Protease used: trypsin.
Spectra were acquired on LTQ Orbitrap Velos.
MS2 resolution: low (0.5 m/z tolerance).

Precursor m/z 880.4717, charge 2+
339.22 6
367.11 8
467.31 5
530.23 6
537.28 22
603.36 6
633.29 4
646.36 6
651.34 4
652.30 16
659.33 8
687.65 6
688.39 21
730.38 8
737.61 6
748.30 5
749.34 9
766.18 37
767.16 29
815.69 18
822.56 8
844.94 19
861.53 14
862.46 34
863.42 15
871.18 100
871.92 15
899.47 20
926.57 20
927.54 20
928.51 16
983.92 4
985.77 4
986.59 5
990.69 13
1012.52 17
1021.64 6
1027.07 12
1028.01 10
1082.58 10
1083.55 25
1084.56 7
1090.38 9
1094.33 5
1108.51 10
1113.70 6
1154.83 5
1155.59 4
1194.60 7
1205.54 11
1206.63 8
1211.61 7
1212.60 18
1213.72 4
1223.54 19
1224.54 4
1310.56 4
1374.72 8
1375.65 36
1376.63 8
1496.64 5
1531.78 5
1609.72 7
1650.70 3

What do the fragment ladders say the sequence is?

With a charge of 2+, the precursor at m/z 880.4717 amounts to 1758.929 Da as a neutral molecule.

From the C-terminus, the y series, with water plus one proton (19.018) as its origin:
y? 537.28: +518.26 = residues not identified by this step
y? 652.30: +115.02 = D
y? 899.47: +247.17 = a mass that would fit C(+57.02) + S
y? 1012.52: +113.05 = L/I
y? 1083.55: +71.03 = A
y? 1212.60: +129.05 = E
y? 1375.65: +163.05 = Y
y? 1531.78: +156.13 = a mass that would fit R, or G + V
MH+ - last y ion: 228.16 = a mass that would fit D + L/I, or E + V, or M + P, or N + N

b ladder, starting at 1.007 for a proton, read from the N-terminus:
b? 748.30: +747.29 = residues not identified by this step
b? 1108.51: +360.21 = residues not identified by this step
b? 1223.54: +115.03 = D
b? 1310.56: +87.02 = S
b? 1496.64: +186.08 = W
b? 1609.72: +113.08 = L/I
Whole peptide (MH+, less water) minus the last b ion: 132.21 = residues not identified by this step

Partial sequence: [gap 228.16][gap 156.13]YEAL[gap 247.17]DSWL[gap 132.21]. I and L are not distinguished.

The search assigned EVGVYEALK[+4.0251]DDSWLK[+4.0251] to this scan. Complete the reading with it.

The gap of 228.16 is EV, calculated 228.111.
The gap of 156.13 is GV, calculated 156.090.
The gap of 247.17 is K[+4.0251]D, calculated 247.147.
The gap of 132.21 is K[+4.0251], calculated 132.120.
Its calculated mass is 1758.928 Da, and the precursor gives 1758.929.

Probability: 99%
Peak labels: b4-H2O = 367.11, b5-H2O = 530.23, y4 = 537.28, y5 = 652.30, b6-H2O = 659.33, y11 2+ = 688.39, b7-H2O = 730.38, b7 = 748.30, y6-H2O = 749.34, y13 2+ = 766.18, parent-H2O 2+ = 871.18, y7 = 899.47, y8 = 1012.52, y9 = 1083.55, y9 isotope = 1084.56, b10 = 1108.51, y10-H2O = 1194.60, b11-H2O = 1205.54, b11-H2O isotope = 1206.63, y10 = 1212.60, y10 isotope = 1213.72, b11 = 1223.54, b11 isotope = 1224.54, b12 = 1310.56, y11 = 1375.65, y11 isotope = 1376.63, b13 = 1496.64, y13 = 1531.78, b14 = 1609.72